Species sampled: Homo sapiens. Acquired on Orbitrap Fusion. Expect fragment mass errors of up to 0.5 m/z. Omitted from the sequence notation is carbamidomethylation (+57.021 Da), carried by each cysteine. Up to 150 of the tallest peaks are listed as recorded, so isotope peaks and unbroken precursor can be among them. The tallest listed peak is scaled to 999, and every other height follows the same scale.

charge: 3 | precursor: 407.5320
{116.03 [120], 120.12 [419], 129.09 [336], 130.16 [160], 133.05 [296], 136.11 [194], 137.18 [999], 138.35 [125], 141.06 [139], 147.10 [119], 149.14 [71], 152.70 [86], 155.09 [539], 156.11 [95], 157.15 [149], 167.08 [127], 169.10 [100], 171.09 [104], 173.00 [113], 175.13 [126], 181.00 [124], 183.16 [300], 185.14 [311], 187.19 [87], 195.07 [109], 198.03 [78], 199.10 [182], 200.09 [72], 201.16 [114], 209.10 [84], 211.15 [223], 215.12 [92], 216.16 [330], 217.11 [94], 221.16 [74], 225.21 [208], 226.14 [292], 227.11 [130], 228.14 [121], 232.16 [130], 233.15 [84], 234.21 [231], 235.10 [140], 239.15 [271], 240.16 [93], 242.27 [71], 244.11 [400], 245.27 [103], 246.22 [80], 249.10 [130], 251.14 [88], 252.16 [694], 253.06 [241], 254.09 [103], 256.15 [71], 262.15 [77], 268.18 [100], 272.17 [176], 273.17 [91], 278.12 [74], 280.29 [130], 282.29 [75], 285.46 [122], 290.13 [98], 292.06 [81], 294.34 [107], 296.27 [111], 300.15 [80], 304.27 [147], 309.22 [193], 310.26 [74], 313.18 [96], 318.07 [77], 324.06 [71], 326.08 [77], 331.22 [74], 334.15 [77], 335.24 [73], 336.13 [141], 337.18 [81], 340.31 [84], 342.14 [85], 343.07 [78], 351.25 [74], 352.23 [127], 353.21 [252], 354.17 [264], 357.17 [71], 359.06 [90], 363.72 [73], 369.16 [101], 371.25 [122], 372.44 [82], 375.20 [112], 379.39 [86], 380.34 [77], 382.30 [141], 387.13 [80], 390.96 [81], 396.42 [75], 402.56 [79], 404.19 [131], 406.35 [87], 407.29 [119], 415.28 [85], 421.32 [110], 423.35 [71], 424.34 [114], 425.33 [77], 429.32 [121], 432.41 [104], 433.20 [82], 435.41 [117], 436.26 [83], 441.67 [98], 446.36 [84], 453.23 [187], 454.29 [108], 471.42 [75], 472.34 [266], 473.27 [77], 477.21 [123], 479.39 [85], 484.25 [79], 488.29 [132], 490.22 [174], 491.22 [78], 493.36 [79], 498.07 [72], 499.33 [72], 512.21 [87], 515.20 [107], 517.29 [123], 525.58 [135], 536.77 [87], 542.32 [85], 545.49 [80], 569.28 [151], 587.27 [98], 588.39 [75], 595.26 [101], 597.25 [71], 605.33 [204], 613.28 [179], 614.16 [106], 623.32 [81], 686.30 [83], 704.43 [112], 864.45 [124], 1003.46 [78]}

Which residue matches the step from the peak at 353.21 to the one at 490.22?
Here the gap is 137.01, a match for histidine (H) with its residue mass of 137.06.

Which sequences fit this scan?
LNECVDHTPK(+8.01)
P(correct): 0.99

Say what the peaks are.
137.18 = y1-H2O | 252.16 = y2 | 155.09 = y1 | 353.21 = y3 | 605.33 = y5 | 490.22 = y4 | 864.45 = y7 | 517.29 = b4 | 704.43 = y6 | 491.22 = y4 iso1 | 357.17 = b3

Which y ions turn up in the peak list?
y1, y2, y3, y4, y5, y6 and y7.

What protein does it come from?
Glutathione S-transferase omega-1 (GSTO1, P78417), residues 189 to 198.

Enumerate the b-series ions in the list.
b3 and b4.

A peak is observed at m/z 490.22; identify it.
Assignment for m/z 490.22: y4, i.e. the last 4 residues (HTPK), charge 1+.